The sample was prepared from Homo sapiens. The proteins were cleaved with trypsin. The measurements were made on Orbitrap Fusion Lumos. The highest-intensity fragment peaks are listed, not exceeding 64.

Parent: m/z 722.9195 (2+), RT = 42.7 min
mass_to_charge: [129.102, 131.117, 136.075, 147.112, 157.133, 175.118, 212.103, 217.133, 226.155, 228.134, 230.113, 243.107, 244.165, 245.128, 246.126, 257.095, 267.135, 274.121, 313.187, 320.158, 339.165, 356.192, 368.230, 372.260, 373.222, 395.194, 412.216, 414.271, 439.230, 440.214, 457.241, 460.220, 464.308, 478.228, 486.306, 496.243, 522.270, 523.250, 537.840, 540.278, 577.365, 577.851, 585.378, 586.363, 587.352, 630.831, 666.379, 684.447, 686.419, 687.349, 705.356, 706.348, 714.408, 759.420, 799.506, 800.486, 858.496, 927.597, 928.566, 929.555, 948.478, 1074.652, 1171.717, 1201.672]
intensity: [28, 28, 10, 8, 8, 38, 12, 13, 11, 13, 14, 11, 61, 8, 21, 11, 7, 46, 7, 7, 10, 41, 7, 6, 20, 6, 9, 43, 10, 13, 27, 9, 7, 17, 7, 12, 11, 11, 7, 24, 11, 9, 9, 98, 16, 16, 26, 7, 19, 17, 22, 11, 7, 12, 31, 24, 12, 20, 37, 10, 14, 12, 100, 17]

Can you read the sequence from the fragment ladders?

With m/z 722.9195 and charge 2+, the precursor has a neutral mass of 1443.824 Da.

y ladder, starting at 19.018 for water plus a proton, read from the C-terminus:
y1 147.112: +128.094 = K
y2 244.165: +97.053 = P
y3 372.260: +128.095 = K
y5 587.352: +215.092 = a gap that could be N + T, or Q + S
y6 686.419: +99.067 = V
y7 799.506: +113.087 = L/I
y8 927.597: +128.091 = K
y9 1074.652: +147.055 = F
y10 1171.717: +97.065 = P
Step from the final y ion to the whole peptide (MH+): 273.11 = a gap that could be C(+57.02) + L/I, or S + W

From a start of one proton (1.007), the b ions read from the N-terminal end:
b2 274.121: +273.114 = a gap that could be C(+57.02) + L/I, or S + W
b? 759.420: +485.299 = residues not identified by this step
b? 858.496: +99.076 = V
b? 1201.672: +343.176 = residues not identified by this step
Subtract the last b ion from the whole peptide (MH+, less water): 225.15 = a gap that could be K + P

Partial sequence: <273.114>PFKLV<215.092>KPK. Each L may be isoleucine.

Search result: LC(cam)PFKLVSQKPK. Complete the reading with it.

LC(cam) accounts for the 273.114 gap (calc. 273.115).
SQ accounts for the 215.092 gap (calc. 215.091).
Calculated mass 1443.827 Da; observed 1443.824 Da.

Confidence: very high, 99%
Assignments:
  129.102 y1-H2O+
  147.112 y1+
  217.133 PF-CO internal
  226.155 y2-H2O+
  244.165 y2+
  245.128 PF internal
  246.126 a2+
  274.121 b2+
  372.260 y3+
  373.222 PFK internal
  464.308 y8++
  486.306 PFKL internal
  537.840 y9++
  577.365 y10-H2O++
  577.851 y10-NH3++
  585.378 PFKLV internal
  586.363 y10++
  587.352 y5+
  666.379 y11++
  686.419 y6+
  714.408 prec-NH3++
  759.420 b6+
  799.506 y7+
  858.496 b7+
  927.597 y8+
  1074.652 y9+
  1171.717 y10+
  1201.672 b10+